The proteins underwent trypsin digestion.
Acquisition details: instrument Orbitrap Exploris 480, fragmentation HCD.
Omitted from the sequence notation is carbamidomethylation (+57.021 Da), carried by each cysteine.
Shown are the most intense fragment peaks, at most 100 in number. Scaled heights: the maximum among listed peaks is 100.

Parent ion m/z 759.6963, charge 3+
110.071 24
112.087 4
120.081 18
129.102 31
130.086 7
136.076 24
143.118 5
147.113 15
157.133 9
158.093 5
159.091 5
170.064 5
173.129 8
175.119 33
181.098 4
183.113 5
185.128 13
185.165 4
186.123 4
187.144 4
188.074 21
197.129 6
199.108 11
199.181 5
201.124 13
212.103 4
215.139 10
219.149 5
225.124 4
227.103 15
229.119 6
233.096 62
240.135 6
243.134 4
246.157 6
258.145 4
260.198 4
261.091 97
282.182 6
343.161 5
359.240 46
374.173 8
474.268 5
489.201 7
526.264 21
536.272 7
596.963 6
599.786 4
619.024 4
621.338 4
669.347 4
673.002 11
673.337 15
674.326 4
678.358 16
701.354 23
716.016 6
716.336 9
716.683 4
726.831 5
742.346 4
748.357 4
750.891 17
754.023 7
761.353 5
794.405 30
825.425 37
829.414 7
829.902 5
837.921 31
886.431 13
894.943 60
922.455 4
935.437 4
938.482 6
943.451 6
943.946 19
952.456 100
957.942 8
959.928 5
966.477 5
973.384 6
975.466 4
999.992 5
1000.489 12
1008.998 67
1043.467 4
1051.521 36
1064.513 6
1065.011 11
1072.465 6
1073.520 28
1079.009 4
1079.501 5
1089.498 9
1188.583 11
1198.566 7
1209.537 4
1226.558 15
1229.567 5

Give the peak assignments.
* 175.119 = y1
* 246.157 = y2
* 359.240 = y3
* 474.268 = y4
* 621.338 = y5
* 678.358 = y6
* 825.425 = y7
* 1051.521 = y9
* 526.264 = y9++
* 1188.583 = y10
* 701.354 = y12++
* 750.891 = y13++
* 794.405 = y14++
* 837.921 = y15++
* 894.943 = y16++
* 952.456 = y17++
* 1008.998 = y18++
* 673.002 = y18+++
* 1073.520 = y19++
* 716.016 = y19+++
* 261.091 = b2
* 374.173 = b3
* 489.201 = b4
* 1089.498 = b10
* 1226.558 = b11
* 726.831 = b13++
* 959.928 = b17++
* 158.093 = y1-NH3
* 829.414 = y15-NH3++
* 886.431 = y16-NH3++
* 943.451 = y17-H2O++
* 943.946 = y17-NH3++
* 999.992 = y18-H2O++
* 1000.489 = y18-NH3++
* 1064.513 = y19-H2O++
* 1065.011 = y19-NH3++
* 1072.465 = b10-NH3
* 1209.537 = b11-NH3
* 1043.467 = b19-NH3++
* 233.096 = a2
* 1198.566 = a11
* 754.023 = precursor-NH3+++
* 157.133 = int. IA-CO
* 185.128 = int. IA
* 199.108 = int. PE-CO
* 201.124 = int. ID-CO
* 215.139 = int. EI-CO
* 225.124 = int. EI-H2O
* 227.103 = int. PE
* 229.119 = int. ID
* 243.134 = int. EI
* 343.161 = int. IDN
* 110.071 = immonium H
* 112.087 = immonium R-NH3
* 120.081 = immonium F
* 673.337 = y18+++ 13C

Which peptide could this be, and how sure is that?
MEIDNSSVGRHPEFGFDIAR, 99%